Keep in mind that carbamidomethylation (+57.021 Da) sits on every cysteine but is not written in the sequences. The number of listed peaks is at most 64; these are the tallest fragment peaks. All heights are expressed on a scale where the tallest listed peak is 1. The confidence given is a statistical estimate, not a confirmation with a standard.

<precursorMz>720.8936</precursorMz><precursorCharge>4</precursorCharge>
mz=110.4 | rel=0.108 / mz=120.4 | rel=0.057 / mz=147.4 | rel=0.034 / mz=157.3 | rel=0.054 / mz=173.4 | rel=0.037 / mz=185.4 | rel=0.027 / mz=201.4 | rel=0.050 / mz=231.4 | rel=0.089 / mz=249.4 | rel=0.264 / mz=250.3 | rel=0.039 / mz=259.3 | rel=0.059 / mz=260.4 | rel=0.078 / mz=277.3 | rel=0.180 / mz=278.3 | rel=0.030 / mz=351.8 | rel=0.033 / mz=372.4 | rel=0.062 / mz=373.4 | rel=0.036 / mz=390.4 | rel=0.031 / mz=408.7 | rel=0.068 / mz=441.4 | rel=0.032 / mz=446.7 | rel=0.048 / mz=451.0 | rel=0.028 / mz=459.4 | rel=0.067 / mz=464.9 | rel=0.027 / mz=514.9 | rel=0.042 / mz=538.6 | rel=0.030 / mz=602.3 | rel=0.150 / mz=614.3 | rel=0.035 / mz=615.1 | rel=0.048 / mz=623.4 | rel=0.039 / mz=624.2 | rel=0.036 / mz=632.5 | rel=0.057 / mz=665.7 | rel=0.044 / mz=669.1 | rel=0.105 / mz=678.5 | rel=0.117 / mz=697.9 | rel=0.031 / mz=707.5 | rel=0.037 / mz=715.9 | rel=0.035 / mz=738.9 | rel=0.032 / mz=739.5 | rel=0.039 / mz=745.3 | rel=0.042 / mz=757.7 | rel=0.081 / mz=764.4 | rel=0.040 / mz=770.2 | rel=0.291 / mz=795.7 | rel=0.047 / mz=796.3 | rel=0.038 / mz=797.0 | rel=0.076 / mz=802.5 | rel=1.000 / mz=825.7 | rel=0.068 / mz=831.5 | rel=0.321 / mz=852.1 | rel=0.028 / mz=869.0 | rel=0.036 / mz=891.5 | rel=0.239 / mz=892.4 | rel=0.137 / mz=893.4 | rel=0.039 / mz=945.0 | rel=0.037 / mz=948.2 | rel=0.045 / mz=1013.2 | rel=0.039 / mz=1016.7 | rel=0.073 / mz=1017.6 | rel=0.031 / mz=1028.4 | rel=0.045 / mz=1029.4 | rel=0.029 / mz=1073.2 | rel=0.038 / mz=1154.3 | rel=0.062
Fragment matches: [(147.4, "y1"), (260.4, "y2"), (891.5, "y8"), (795.7, "y14++"), (852.1, "y15++"), (1013.2, "y18++"), (1154.3, "y21++"), (770.2, "y21+++"), (802.5, "y22+++"), (831.5, "y23+++"), (277.3, "b2"), (390.4, "b3"), (678.5, "y6-NH3"), (259.3, "b2-H2O"), (459.4, "b4-H2O"), (249.4, "a2"), (110.4, "immonium H"), (892.4, "y8 M+1")]
Sequence: EFLSPPANHGQLLFTSLHPVQGHILK (very high, 99%)
Calculated monoisotopic mass: 2879.5446 Da
Share of listed intensity explained: 59%
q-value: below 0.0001
Organism: Drosophila melanogaster

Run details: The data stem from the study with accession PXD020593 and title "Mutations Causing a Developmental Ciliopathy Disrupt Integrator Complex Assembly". Species listed for the study: Drosophila melanogaster and Homo sapiens. Sample conditions: strain: S2. Proteins were subjected to digestion with trypsin. Instrument | Orbitrap Fusion. The fragment scans are low resolution (about ±0.5 m/z).